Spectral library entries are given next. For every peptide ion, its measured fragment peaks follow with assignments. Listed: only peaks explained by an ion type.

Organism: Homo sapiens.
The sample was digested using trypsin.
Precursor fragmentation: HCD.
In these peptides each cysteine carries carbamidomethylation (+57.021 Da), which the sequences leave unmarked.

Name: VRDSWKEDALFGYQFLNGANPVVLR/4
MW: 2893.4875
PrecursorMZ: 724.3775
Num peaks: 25
120.081 75 F immonium
136.076 41 Y immonium
175.119 20 y(1)
288.203 11 y(2)
292.200 24 y(5)++
332.196 12 ALF internal
387.271 19 y(3)
486.338 15 y(4)
583.393 100 y(5)
600.807 15 b(10)++
644.317 29 b(5)
674.340 16 b(11)++
697.437 72 y(6)
702.852 39 b(12)++
709.682 16 b(18)+++
768.477 21 y(7)
772.407 16 b(6)
784.384 17 b(13)++
825.496 48 y(8)
839.413 9 b(14)-H2O++
839.904 14 b(14)-NH3++
848.410 47 b(14)++
921.941 24 b(15)++
939.538 99 y(9)
1016.479 11 b(8)
ID confidence: 0.99